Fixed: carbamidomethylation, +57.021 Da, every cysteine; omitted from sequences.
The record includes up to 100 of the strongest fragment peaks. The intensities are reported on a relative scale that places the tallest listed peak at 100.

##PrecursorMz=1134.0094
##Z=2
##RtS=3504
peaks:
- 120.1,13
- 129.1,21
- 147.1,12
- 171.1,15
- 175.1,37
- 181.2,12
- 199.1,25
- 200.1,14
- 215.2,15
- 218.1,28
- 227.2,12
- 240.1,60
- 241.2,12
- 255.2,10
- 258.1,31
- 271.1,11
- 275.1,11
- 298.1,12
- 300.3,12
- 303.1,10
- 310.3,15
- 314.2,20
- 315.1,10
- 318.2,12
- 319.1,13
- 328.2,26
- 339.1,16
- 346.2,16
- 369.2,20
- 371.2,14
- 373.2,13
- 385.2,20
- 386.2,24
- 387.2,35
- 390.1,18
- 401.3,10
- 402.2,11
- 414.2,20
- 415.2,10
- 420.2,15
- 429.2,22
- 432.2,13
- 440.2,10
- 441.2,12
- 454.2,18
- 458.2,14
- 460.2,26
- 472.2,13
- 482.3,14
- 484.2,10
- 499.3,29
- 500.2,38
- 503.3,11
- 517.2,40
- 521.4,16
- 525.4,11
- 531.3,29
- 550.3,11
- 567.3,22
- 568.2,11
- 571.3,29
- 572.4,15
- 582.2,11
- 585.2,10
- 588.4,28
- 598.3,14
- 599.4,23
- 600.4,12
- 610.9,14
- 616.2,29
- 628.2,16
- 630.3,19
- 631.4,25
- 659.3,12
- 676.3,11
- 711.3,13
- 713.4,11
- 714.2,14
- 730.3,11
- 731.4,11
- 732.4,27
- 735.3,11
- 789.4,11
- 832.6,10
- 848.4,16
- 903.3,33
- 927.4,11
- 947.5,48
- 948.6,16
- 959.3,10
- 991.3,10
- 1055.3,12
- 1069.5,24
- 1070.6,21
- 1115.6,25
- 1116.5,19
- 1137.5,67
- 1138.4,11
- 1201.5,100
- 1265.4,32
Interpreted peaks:
175.1 y1
1055.3 y8
1265.4 y10
258.1 b2
387.2 b3
484.2 b4
585.2 b5
732.4 b6
903.3 b8
432.2 y3-18
676.3 y5-17
240.1 b2-18
369.2 b3-18
567.3 b5-18
714.2 b6-18
120.1 immonium F
Peptide: (ac)-SQEPTFNGVPLSQM(ox)NEQM(ox)R
Reliability: near certain, 99%
Modifications: acetylation on the N-terminus, oxidation on M14 and oxidation on M18 | Molecular formula: C93H147N27O35S2 | Calculated monoisotopic mass: 2265.9994 Da | Explained intensity: 20% | Backbone bonds with an ion: 9 of 18 | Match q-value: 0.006 | From protein: Uncharacterized protein (SPN3US_0026, G5DEB9) | Residues: 2-20 | Taxon: Salmonella phage | Measured neutral mass: 2266.004 Da

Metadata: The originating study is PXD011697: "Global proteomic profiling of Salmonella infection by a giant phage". The sample material stems from Salmonella phage SPN3US. Conditions of this sample: material: cells; medium: M9CA medium with glucose. The enzyme used for digestion was trypsin. The instrument in this experiment was Orbitrap Fusion Lumos. Fragment tolerance: 0.5 m/z.